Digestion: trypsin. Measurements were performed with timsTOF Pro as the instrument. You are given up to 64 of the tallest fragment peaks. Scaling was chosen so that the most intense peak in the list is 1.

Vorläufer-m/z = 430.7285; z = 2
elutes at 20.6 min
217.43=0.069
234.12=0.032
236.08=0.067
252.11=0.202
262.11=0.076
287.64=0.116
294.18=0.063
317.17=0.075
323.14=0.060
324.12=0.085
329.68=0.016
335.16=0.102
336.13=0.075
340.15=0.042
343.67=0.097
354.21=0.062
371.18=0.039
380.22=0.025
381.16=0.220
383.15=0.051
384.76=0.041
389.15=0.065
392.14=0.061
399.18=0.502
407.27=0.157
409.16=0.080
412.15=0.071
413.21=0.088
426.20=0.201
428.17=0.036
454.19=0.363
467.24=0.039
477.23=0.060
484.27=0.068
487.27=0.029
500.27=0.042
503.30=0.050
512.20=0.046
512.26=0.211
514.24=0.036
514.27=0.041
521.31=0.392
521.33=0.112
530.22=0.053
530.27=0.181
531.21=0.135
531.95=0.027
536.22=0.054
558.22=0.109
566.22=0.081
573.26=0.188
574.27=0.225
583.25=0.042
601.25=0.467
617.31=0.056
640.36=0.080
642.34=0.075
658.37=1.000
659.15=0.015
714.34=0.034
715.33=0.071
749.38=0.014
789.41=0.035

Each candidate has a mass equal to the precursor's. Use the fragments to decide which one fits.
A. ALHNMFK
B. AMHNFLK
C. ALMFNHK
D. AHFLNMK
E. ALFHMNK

B: AMHNFLK.

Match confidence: 99%
Assignments: y5 = 658.37 | internal HNF = 399.18 | b5 = 601.25 | y4 = 521.31 | b4 = 454.19 | internal HNFL = 512.26 | a5 = 573.26 | y3 = 407.27 | internal MHNF = 530.22 | internal MHN = 383.15 | y4-H2O = 503.30 | b3 = 340.15 | b5-H2O = 583.25 | y6 = 789.41 | b6 = 714.34 | y5(2+) = 329.68